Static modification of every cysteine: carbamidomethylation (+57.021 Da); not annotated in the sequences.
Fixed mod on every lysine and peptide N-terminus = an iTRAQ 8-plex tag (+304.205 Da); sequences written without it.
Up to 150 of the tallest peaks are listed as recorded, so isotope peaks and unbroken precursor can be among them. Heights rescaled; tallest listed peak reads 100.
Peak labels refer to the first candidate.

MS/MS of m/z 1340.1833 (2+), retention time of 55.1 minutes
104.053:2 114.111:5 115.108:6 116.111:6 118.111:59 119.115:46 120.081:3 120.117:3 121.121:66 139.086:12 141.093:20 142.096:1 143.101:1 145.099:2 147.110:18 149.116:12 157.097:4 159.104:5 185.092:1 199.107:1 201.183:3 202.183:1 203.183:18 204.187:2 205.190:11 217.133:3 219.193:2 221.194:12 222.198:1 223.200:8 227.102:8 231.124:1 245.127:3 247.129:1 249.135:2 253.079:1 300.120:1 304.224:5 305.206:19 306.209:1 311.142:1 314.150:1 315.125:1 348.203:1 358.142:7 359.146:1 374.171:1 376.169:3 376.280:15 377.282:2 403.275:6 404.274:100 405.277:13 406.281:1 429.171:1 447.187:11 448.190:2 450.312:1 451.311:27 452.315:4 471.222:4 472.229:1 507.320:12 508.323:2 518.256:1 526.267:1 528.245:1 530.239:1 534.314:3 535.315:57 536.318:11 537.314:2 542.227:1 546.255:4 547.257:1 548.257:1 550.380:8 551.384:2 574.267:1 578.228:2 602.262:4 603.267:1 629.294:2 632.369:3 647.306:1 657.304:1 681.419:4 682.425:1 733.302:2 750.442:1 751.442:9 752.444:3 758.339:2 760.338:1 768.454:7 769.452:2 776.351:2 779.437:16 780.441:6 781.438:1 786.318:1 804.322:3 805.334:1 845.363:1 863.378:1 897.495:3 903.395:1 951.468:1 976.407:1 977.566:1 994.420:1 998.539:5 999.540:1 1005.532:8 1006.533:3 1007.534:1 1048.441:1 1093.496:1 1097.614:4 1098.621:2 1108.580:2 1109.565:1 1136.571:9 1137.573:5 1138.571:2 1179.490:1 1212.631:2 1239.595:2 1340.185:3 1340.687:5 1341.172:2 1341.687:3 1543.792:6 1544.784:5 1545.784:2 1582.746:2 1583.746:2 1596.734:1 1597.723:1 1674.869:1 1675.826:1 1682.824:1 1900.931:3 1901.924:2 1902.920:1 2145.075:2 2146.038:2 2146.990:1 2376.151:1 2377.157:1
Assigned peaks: y1 +K (451.311) | y2 +V (550.380) | y3 +M (681.419) | y4 +S (768.454) | y5 +E (897.495) | y6 +T (998.539) | y7 +V (1097.614) | y8 +D (1212.631) | y11 +PSF (1543.792) | y14 +PEM (1900.931) | y16 +PF (2145.075) | b1 +V (404.274) | b2 +M (535.315) | b3 +P (632.369) | b4 +F (779.437) | b6 +PE (1005.532) | b7 +M (1136.571) | b11 (1582.746) | y4-H2O (750.442) | y4-NH3 (751.442) | a1 (376.280) | a2 (507.320) | a7 (1108.580) | precursor^2 (1340.185) | internal PS-CO (157.097) | internal PS (185.092) | internal PE-CO (199.107) | internal PF-CO (217.133) | internal PE (227.102) | internal PF (245.127) | internal PEM (358.142) | internal FPE (374.171) | internal MPF (376.169) | internal PSFD (447.187) | internal PFPE (471.222) | internal PEMPS (542.227) | internal PSFDV (546.255) | internal PFPEM (602.262) | immonium M (104.053) | reporter ion (114.111) | reporter ion (115.108) | reporter ion (116.111) | reporter ion (118.111) | reporter ion (119.115) | reporter ion (120.117) | reporter ion (121.121) | internal PEM 13C (359.146) | a1 13C (377.282) | b1 13C (405.277) | b1 13C2 (406.281) | internal PSFD 13C (448.190) | y1 13C (452.315) | internal PFPE 13C (472.229) | a2 13C (508.323) | b2 13C (536.318) | internal PSFDV 13C (547.257) | y2 13C (551.384) | internal PFPEM 13C (603.267) | y3 13C (682.425) | y4-NH3 13C (752.444) | y4 13C (769.452) | b4 13C (780.441) | b4 13C2 (781.438) | y6 13C (999.540) | b6 13C (1006.533) | b6 13C2 (1007.534) | y7 13C (1098.621) | b7 13C (1137.573) | b7 13C2 (1138.571) | precursor^2 13C (1340.687) | y11 13C (1544.784) | y11 13C2 (1545.784) | b11 13C (1583.746) | y14 13C (1901.924) | y14 13C2 (1902.920)
Putative peptide: VMPFPEMPSFDVTESMVK (0.99)
Mass error: -3.7 ppm | Bonds covered: 14 of 17 | Measured neutral mass: 2678.352 Da

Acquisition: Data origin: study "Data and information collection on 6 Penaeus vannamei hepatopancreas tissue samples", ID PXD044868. The specimen is from Penaeus vannamei. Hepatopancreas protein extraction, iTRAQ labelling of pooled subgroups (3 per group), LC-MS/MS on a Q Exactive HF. Experimental condition: material: hepatopancreas; treatment: white spot syndrome virus infection; time: 12 h post infection. The proteins were cleaved with trypsin. Run on Q Exactive HF.